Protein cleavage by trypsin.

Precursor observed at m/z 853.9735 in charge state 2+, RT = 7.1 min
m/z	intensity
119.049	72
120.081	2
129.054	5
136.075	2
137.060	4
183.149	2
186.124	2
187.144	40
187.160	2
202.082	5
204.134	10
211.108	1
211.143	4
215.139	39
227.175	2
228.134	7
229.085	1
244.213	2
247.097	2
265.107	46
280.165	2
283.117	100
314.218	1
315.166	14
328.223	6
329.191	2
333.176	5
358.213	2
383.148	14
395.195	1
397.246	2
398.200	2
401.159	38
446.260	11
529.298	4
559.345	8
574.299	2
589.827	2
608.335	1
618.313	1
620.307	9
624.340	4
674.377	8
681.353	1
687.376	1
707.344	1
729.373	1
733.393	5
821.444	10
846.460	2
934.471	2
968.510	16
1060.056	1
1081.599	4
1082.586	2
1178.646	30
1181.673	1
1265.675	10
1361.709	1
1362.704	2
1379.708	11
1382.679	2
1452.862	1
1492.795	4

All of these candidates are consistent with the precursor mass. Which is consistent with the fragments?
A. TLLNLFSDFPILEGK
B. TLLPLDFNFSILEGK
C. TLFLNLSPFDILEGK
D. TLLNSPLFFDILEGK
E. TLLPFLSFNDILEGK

Best fit: D
The number of matched b and y ions is 9 for A, 8 for B, 8 for C, 16 for D and 9 for E.

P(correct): 99%
Matched peaks:
187.144 → a2+
215.139 → b2+
1178.646 → y10+
968.510 → y8+
315.166 → y3-H2O+
1379.708 → y12+
446.260 → y4+
204.134 → y2+
821.444 → y7+
1265.675 → y11+
620.307 → int. PLFFD
559.345 → y5+
674.377 → y6+
228.134 → int. LN
328.223 → b3+
733.393 → int. PLFFDI
333.176 → y3+
202.082 → int. NS
1081.599 → y9+
529.298 → b5+
1492.795 → y13+
624.340 → y11-H2O++
211.143 → int. PL
183.149 → int. PL-CO
227.175 → int. LL
186.124 → y2-H2O+
589.827 → y10++
1362.704 → y12-NH3+
120.081 → F immonium
358.213 → int. PLF
1361.709 → y12-H2O+
681.353 → y12-H2O++
608.335 → b6-H2O+